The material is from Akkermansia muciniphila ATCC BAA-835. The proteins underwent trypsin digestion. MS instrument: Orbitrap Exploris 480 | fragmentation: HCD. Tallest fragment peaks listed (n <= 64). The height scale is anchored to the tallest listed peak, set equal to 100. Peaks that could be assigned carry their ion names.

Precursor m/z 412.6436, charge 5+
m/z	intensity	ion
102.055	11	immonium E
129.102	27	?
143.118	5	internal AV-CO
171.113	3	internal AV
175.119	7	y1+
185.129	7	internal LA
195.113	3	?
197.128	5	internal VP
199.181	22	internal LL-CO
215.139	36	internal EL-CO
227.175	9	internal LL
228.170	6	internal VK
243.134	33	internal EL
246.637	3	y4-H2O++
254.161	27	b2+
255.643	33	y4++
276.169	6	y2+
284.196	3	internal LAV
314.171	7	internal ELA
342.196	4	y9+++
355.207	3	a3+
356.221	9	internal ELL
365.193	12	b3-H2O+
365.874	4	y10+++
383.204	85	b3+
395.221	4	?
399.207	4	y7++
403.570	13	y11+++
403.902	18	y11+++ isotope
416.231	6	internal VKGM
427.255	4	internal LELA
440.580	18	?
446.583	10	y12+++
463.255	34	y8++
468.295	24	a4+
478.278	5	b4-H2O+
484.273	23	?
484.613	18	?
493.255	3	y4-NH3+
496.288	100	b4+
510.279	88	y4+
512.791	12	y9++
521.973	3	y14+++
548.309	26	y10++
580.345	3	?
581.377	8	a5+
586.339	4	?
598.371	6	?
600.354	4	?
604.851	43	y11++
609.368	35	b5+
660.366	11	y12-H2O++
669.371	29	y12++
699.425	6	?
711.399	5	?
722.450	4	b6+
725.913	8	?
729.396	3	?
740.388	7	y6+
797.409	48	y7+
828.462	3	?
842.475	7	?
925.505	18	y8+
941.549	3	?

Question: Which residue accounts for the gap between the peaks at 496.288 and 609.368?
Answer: Subtraction gives 113.080, which matches the residue mass of leucine or isoleucine (L/I) (113.084).

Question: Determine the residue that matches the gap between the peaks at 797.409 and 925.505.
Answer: The spacing comes out at 128.096. That corresponds to lysine (K), residue mass 128.095.

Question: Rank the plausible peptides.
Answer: RPELLLELAVKGMVPHTR
Confidence: 0.99

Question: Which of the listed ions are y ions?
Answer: y1, y2, y4, y6, y7, y8, y9, y10, y11, y12 and y14.